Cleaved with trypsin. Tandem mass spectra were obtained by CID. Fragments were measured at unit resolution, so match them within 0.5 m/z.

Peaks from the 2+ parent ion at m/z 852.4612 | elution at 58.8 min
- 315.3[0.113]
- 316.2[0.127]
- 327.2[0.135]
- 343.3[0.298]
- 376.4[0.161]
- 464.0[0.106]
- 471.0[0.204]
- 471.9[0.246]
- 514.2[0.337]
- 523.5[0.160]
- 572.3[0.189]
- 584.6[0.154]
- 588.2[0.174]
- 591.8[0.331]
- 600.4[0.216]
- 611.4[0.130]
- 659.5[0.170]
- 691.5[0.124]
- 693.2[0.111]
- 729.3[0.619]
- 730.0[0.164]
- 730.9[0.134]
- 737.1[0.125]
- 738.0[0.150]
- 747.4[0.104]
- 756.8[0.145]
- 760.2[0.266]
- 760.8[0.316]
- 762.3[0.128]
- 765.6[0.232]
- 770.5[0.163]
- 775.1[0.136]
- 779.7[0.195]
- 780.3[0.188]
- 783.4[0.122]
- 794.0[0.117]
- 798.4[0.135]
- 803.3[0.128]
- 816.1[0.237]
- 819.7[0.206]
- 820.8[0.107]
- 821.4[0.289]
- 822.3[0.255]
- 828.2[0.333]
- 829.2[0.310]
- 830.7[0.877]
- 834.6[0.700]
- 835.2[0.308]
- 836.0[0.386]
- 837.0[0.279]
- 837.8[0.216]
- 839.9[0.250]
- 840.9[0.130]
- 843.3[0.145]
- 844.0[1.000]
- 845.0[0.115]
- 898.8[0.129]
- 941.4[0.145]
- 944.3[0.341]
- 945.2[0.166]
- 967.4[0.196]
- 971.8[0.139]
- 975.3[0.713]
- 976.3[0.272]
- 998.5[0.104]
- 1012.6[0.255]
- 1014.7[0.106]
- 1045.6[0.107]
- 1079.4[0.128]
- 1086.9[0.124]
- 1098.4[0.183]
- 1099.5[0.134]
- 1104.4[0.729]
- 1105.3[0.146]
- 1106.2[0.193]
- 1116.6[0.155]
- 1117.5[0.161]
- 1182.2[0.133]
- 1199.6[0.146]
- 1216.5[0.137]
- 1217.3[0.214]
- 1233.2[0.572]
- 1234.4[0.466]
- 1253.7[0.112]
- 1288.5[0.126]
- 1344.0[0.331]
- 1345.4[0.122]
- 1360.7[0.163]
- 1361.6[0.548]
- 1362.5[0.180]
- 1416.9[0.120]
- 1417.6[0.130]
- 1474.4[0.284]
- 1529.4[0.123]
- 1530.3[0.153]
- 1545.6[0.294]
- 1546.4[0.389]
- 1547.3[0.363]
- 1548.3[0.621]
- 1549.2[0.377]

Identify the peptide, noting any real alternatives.
  [TMT6plex]-LQEESQTATAQLR 99%

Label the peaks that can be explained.
588.2 -> y_5, 760.2 -> y_7 +TA, 975.3 -> y_9 +SQ, 1104.4 -> y_10 +E, 1233.2 -> y_11 +E, 1361.6 -> y_12 +Q, 343.3 -> b_1 +[TMT6plex]-L, 471.0 -> b_2 +Q, 600.4 -> b_3 +E, 729.3 -> b_4 +E, 816.1 -> b_5 +S, 944.3 -> b_6 +Q, 1045.6 -> b_7 +T, 1116.6 -> b_8 +A, 1288.5 -> b_10 +TA, 1098.4 -> b_8-H2O, 315.3 -> a_1, 572.3 -> a_3, 843.3 -> precursor-H2O 2+, 945.2 -> b_6 isotope, 976.3 -> y_9 isotope, 1099.5 -> b_8-H2O isotope, 1105.3 -> y_10 isotope, 1234.4 -> y_11 isotope, 1362.5 -> y_12 isotope

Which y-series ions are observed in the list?
y5, y7, y9, y10, y11 and y12.

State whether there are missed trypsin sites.
No site was missed.

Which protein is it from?
Signal-induced proliferation-associated 1-like protein 2 (SIPA1L2, Q9P2F8, Homo sapiens), residues 1696 to 1708; it is shared, with other genes numbering 1.